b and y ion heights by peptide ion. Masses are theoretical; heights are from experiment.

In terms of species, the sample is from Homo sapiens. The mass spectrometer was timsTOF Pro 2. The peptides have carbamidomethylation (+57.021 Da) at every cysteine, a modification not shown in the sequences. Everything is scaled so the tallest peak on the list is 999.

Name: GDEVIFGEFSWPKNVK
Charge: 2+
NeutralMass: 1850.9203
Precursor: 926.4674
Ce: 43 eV
mz_values: [246.181, 302.098, 360.224, 401.167, 514.251, 585.372, 661.319, 718.341, 771.451, 847.383, 858.483, 994.452, 1005.552, 1134.594, 1191.616, 1338.684]
intensity_values: [731, 779, 910, 950, 959, 999, 682, 528, 650, 763, 487, 560, 512, 211, 747, 634]
assignment: ["y2", "b3", "y3", "b4", "b5", "y5", "b6", "b7", "y6", "b8", "y7", "b9", "y8", "y9", "y10", "y11"]

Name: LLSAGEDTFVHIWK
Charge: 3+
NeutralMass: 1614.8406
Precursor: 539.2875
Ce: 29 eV
mz_values: [227.175, 333.192, 446.276, 465.763, 583.335, 616.309, 651.828, 682.404, 695.344, 751.886, 829.472, 930.520, 1045.547, 1170.579, 1302.648]
intensity_values: [511, 346, 635, 492, 999, 412, 592, 488, 341, 649, 194, 492, 426, 218, 303]
assignment: ["b2", "y2", "y3", "y7^2", "y4", "y10^2", "y11^2", "y5", "y12^2", "y13^2", "y6", "y7", "y8", "b11", "y11"]

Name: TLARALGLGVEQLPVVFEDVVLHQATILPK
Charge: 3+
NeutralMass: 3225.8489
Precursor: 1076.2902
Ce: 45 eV
mz_values: [244.166, 357.250, 470.334, 510.814, 560.348, 605.351, 609.882, 626.398, 661.893, 770.477, 796.504, 809.488, 853.525, 883.022, 907.536, 953.046, 1020.620, 1054.591, 1081.636, 1119.688, 1218.757, 1229.197, 1322.779, 1379.269, 1435.811, 1492.353]
intensity_values: [535, 452, 394, 617, 705, 529, 999, 294, 658, 588, 435, 599, 470, 370, 893, 629, 576, 523, 511, 353, 458, 441, 317, 317, 288, 494]
assignment: ["y2", "y3", "y4", "y9^2", "y10^2", "b12^2", "y11^2", "b6", "b13^2", "y7", "b8", "b16^2", "b9", "b17^2", "y8", "y17^2", "y9", "b20^2", "b11", "y10", "y11", "b23^2", "b13", "b26^2", "b27^2", "b28^2"]

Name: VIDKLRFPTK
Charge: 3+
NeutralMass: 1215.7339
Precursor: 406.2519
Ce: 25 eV
mz_values: [436.771, 445.285, 485.298, 492.282, 502.798, 559.340, 648.383, 761.467, 872.535, 889.562, 1004.589, 1117.673]
intensity_values: [999, 581, 796, 320, 371, 542, 550, 445, 234, 285, 219, 35]
assignment: ["b7^2", "y7^2", "b8^2", "y4", "y8^2", "y9^2", "y5", "y6", "b7", "y7", "y8", "y9"]

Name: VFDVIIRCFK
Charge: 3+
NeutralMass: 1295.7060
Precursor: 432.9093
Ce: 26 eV
mz_values: [294.181, 362.171, 418.744, 454.212, 468.278, 525.792, 599.326, 610.313, 723.397, 836.481, 935.549, 1050.576]
intensity_values: [660, 419, 500, 457, 466, 542, 999, 440, 830, 825, 318, 233]
assignment: ["y2", "b3", "y6^2", "y3", "y7^2", "y8^2", "y9^2", "y4", "y5", "y6", "y7", "y8"]

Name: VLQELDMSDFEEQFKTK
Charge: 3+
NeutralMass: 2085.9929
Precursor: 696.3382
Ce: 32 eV
mz_values: [213.160, 248.160, 341.218, 376.255, 470.261, 523.324, 528.772, 583.345, 586.285, 629.801, 651.382, 695.321, 698.372, 752.835, 780.425, 809.377, 873.898, 909.468, 916.444, 920.427, 937.927, 994.469, 1031.471, 1056.536, 1171.563, 1258.595, 1307.582, 1389.635, 1504.662]
intensity_values: [442, 497, 612, 459, 510, 310, 497, 255, 442, 999, 812, 446, 302, 625, 213, 425, 472, 179, 221, 247, 859, 459, 38, 361, 230, 217, 459, 221, 217]
assignment: ["b2", "y2", "b3", "y3", "b4", "y4", "y8^2", "b5", "y9^2", "y10^2", "y5", "y11^2", "b6", "y12^2", "y6", "y13^2", "y14^2", "y7", "b8", "b15^2", "y15^2", "y16^2", "b9", "y8", "y9", "y10", "b11", "y11", "y12"]

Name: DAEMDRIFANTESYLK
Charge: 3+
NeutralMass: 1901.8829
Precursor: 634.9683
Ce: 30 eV
mz_values: [320.171, 489.721, 536.769, 632.785, 639.335, 718.282, 728.875, 740.383, 794.395, 822.354, 831.367, 854.425, 858.917, 925.463, 978.435, 1049.472, 1072.531, 1163.515, 1185.615]
intensity_values: [628, 712, 849, 646, 616, 293, 736, 515, 580, 449, 329, 263, 999, 329, 371, 377, 293, 502, 580]
assignment: ["y5^2", "b8^2", "y9^2", "b11^2", "y5", "b6", "y12^2", "y6", "y13^2", "b14^2", "b7", "y7", "y14^2", "y8", "b8", "b9", "y9", "b10", "y10"]

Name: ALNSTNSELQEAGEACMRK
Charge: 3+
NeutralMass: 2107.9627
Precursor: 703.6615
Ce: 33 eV
mz_values: [665.322, 811.867, 922.423, 962.928, 1058.511, 1179.525, 1292.609]
intensity_values: [999, 958, 928, 958, 540, 948, 632]
assignment: ["y5", "y14^2", "y8", "y17^2", "b10", "y10", "y11"]

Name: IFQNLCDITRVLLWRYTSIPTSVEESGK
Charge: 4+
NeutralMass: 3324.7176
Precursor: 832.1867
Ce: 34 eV
mz_values: [467.230, 523.772, 549.251, 616.345, 648.320, 680.856, 735.352, 836.400, 870.434, 926.976, 933.452, 1133.568, 1197.144, 1412.239]
intensity_values: [999, 879, 811, 683, 466, 421, 436, 188, 706, 556, 781, 556, 789, 158]
assignment: ["y9^2", "y10^2", "y5", "b5", "y6", "b11^2", "y7", "y8", "y15^2", "y16^2", "y9", "y11", "b19^2", "y24^2"]

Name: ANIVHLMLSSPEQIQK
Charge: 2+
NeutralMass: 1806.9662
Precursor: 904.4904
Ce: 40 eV
mz_values: [299.171, 388.255, 398.240, 516.314, 535.299, 648.383, 742.409, 779.423, 829.441, 892.507, 916.473, 979.539, 1029.557, 1160.598, 1273.682, 1410.741, 1533.809]
intensity_values: [475, 768, 922, 573, 999, 678, 559, 580, 664, 384, 440, 272, 461, 203, 77, 531, 133]
assignment: ["b3", "y3", "b4", "y4", "b5", "b6", "y6", "b7", "y7", "b8", "y8", "b9", "y9", "y10", "y11", "y12", "b14"]

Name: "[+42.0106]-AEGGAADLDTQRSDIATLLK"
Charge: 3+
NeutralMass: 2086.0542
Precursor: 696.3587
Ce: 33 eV
mz_values: [300.119, 357.140, 428.178, 623.362, 680.875, 737.417, 773.477, 794.931, 830.449, 860.509, 865.968, 894.479, 914.440, 922.989, 987.511]
intensity_values: [56, 536, 682, 566, 647, 266, 274, 497, 999, 532, 412, 544, 386, 690, 287]
assignment: ["b3", "b4", "b5", "y11^2", "y12^2", "y13^2", "y7", "y14^2", "y15^2", "y8", "y16^2", "y17^2", "b18^2", "y18^2", "y19^2"]